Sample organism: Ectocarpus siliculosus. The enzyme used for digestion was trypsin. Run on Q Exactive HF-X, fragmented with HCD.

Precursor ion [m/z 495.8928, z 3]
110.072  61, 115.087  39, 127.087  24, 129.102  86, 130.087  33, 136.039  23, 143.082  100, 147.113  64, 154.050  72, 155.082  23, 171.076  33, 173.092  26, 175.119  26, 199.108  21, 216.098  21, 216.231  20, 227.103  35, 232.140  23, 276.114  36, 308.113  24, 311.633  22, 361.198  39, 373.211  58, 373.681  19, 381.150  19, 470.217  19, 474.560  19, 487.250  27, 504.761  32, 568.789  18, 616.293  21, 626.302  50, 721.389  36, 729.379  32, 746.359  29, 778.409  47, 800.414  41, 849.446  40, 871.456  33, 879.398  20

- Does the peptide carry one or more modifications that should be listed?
  Yes. What should be reported: oxidation on M2.

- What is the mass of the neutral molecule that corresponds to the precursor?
  The neutral mass is 1484.657 Da, from (m/z − 1.00728) × 3.

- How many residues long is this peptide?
  It has 14 residues.

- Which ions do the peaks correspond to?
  {"129.102": "y1-H2O", "147.113": "y1", "110.072": "imm H", "373.211": "y3", "626.302": "y12^2+", "800.414": "y7", "871.456": "y8", "130.087": "y1-NH3", "171.076": "b2-CH4SO", "504.761": "y9^2+", "729.379": "y6", "487.250": "y4", "308.113": "b6^2+", "616.293": "y5", "381.150": "int(DGAH)", "474.560": "p-CH4SO^3+", "568.789": "y11^2+"}

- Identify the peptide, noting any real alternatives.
  SM(ox)DGAHAALENPEK (confidence 0.99)

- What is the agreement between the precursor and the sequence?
  The error is 0.0 ppm, given a calculated m/z of 495.8928.

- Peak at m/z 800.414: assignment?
  Peak m/z 800.414 -> y7: the last 7 residues (ALENPEK), charge 1+.

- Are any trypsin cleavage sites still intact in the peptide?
  The peptide contains none.

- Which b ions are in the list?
  b6.